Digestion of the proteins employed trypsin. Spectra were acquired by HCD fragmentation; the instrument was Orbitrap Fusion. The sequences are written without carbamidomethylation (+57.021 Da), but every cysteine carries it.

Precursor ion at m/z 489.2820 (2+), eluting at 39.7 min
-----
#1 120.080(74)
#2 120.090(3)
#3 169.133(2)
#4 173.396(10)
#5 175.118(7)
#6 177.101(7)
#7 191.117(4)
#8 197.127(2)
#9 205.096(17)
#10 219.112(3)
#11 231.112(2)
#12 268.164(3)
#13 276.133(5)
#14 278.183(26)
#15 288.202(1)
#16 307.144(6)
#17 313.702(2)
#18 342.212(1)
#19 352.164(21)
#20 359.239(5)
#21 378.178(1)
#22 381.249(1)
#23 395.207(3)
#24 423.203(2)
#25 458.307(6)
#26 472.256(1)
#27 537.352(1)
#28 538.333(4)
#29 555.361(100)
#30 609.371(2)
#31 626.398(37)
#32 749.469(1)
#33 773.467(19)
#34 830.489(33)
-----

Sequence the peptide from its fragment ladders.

The 2+ precursor ion, m/z 489.2820, has neutral mass 976.549 Da.

y ladder (C-terminus first), start = water + proton (19.018):
y1 175.118: +156.100 = R
y2 288.202: +113.084 = L/I
y3 359.239: +71.037 = A
y4 458.307: +99.068 = V
y5 555.361: +97.054 = P
y6 626.398: +71.037 = A
y7 773.467: +147.069 = F
y8 830.489: +57.022 = G
The gap from the last y ion to the whole peptide (MH+) is 147.07, which corresponds to F

b ions read from the N-terminal end; the starting point is a proton (1.007):
b2 205.096: +204.089 = perhaps F + G (order unknown)
b3 352.164: +147.068 = F
b4 423.203: +71.039 = A

The peptide that matches is FGFAPVALR, with a calculated mass of 976.549 Da. The masses do not tell L from I, so that choice is not read from the ladders.

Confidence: very strong, 99%
Labelled peaks:
120.080 imm(F)
169.133 int(PV-CO)
175.118 y1
177.101 a2
191.117 int(FA-CO)
197.127 int(PV)
205.096 b2
219.112 int(FA)
268.164 int(APV)
276.133 int(GFA)
278.183 y5²⁺
288.202 y2
313.702 y6²⁺
342.212 y3-NH3
352.164 b3
359.239 y3
381.249 int(PVAL)
395.207 a4
423.203 b4
458.307 y4
538.333 y5-NH3
555.361 y5
609.371 y6-NH3
626.398 y6
773.467 y7
830.489 y8